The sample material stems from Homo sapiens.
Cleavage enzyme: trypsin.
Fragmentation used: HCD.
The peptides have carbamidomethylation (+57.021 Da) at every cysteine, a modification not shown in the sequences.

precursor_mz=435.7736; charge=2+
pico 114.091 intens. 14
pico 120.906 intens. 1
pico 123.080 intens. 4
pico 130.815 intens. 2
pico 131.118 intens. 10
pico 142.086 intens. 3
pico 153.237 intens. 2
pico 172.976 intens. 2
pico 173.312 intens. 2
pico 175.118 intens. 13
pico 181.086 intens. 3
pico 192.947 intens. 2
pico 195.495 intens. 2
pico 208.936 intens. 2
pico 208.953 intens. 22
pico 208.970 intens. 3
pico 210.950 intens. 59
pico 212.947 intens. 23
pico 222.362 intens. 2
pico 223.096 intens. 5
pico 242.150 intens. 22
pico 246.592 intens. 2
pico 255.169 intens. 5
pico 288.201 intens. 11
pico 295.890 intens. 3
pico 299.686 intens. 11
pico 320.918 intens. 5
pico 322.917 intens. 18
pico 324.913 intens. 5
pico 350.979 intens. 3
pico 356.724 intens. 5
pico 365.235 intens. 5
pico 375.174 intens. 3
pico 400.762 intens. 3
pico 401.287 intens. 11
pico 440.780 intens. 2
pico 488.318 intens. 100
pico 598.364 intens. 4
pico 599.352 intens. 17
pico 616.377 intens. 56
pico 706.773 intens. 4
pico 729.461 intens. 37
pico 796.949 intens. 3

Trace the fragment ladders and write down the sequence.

A precursor at m/z 435.7736 with charge 2+ means a neutral mass of 869.533 Da.

y series, read from the C-terminus, beginning at water plus a proton (19.018):
y1 175.118: +156.100 = R
y2 288.201: +113.083 = L/I
y3 401.287: +113.086 = L/I
y4 488.318: +87.031 = S
y5 616.377: +128.059 = Q
y6 729.461: +113.084 = L/I
The last y ion falls 141.08 short of MH+, which corresponds to V with the terminal +42.01

For the b series, read from the N-terminus and start from a proton (1.007):
b1 142.086: +141.079 = V with the terminal +42.01
b2 255.169: +113.083 = L/I

The spectrum is assigned to [+42.0106]-VLQSLLR, calculated mass 869.533 Da. The masses do not tell L from I, so that choice is not read from the ladders.

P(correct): 99%
Annotated peaks: y1 at 175.118; y2 at 288.201; y3 at 401.287; y4 at 488.318; y5 at 616.377; y6 at 729.461; y6++ at 365.235; b1 at 142.086; b2 at 255.169; y5-H2O at 598.364; y5-NH3 at 599.352; y5-H2O++ at 299.686; y6-NH3++ at 356.724; a1 at 114.091; int LQ at 242.150